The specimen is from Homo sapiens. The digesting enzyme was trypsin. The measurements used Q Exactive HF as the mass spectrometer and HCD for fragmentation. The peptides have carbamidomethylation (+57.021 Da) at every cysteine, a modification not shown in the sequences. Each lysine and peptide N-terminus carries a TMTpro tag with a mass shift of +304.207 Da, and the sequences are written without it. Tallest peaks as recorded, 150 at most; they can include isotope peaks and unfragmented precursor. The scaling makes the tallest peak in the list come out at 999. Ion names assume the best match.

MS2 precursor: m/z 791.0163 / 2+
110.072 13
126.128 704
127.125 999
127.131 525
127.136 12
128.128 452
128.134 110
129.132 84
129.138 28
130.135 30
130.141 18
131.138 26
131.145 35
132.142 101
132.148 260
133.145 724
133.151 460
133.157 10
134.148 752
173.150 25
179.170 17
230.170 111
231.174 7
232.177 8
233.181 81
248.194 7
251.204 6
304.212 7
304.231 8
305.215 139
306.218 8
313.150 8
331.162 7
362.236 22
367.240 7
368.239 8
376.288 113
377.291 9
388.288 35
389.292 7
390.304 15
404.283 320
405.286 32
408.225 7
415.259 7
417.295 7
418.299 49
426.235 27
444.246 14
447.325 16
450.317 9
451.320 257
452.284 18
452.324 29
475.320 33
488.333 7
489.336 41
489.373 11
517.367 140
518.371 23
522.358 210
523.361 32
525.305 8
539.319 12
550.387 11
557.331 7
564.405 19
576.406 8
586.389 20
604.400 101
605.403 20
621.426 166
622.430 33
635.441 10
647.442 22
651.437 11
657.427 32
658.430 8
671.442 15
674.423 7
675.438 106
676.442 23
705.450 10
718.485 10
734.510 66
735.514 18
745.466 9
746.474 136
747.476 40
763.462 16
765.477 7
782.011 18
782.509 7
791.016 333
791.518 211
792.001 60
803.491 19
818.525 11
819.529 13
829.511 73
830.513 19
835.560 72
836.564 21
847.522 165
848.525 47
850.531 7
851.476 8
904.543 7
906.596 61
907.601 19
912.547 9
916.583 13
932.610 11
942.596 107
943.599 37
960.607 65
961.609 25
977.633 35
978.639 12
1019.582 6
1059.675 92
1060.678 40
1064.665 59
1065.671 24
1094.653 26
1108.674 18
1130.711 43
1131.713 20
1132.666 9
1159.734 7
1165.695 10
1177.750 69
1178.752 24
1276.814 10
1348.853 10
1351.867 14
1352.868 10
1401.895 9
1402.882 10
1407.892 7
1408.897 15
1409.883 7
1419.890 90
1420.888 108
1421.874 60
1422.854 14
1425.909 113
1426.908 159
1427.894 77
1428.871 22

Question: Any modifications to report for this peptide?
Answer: Nope.

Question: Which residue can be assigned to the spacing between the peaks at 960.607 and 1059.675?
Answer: The distance between the peaks is 99.068, which fits the residue mass of valine (V), 99.068.

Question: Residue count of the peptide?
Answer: It has 10 residues.

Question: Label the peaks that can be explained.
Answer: 451.320 is y1, 522.358 is y2, 621.426 is y3, 734.510 is y4, 835.560 is y5, 906.596 is y6, 977.633 is y7, 1064.665 is y8, 1177.750 is y9, 404.283 is b1, 517.367 is b2, 604.400 is b3, 675.438 is b4, 746.474 is b5, 847.522 is b6, 960.607 is b7, 1059.675 is b8, 1130.711 is b9, 818.525 is y5-17, 1159.734 is y9-18, 586.389 is b3-18, 657.427 is b4-18, 829.511 is b6-18, 942.596 is b7-18, 376.288 is a1, 489.373 is a2, 576.406 is a3, 647.442 is a4, 819.529 is a6, 932.610 is a7, 782.011 is precursor-18^2, 791.016 is precursor^2, 331.162 is internal SAAT, 305.215 is intact tag, 126.128 is tag reporter, 127.125 is tag reporter, 127.131 is tag reporter, 127.136 is tag reporter, 128.128 is tag reporter, 128.134 is tag reporter, 129.132 is tag reporter, 129.138 is tag reporter, 130.135 is tag reporter, 130.141 is tag reporter, 131.138 is tag reporter, 131.145 is tag reporter, 132.142 is tag reporter, 132.148 is tag reporter, 133.145 is tag reporter, 133.151 is tag reporter, 133.157 is tag reporter, 134.148 is tag reporter, 306.218 is intact tag iso1, 377.291 is a1 iso1, 405.286 is b1 iso1, 452.324 is y1 iso1, 518.371 is b2 iso1, 523.361 is y2 iso1, 605.403 is b3 iso1, 622.430 is y3 iso1, 658.430 is b4-18 iso1, 676.442 is b4 iso1, 735.514 is y4 iso1, 747.476 is b5 iso1, 782.509 is precursor-18^2 iso1, 791.518 is precursor^2 iso1, 830.513 is b6-18 iso1, 836.564 is y5 iso1, 848.525 is b6 iso1, 907.601 is y6 iso1, 943.599 is b7-18 iso1, 961.609 is b7 iso1, 978.639 is y7 iso1, 1060.678 is b8 iso1, 1065.671 is y8 iso1, 1131.713 is b9 iso1, 1178.752 is y9 iso1

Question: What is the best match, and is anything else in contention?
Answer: VLSAATIVAK
Posterior probability: 0.99

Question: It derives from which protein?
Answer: Talin-1 (TLN1, Q9Y490), residues 1491 to 1500; it is shared, with other genes numbering 1.

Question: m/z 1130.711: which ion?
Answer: The identity of the m/z 1130.711 peak is b9: the first 9 residues (VLSAATIVA), charge 1+.

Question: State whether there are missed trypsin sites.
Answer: The peptide contains none.

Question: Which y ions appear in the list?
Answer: y1, y2, y3, y4, y5, y6, y7, y8 and y9.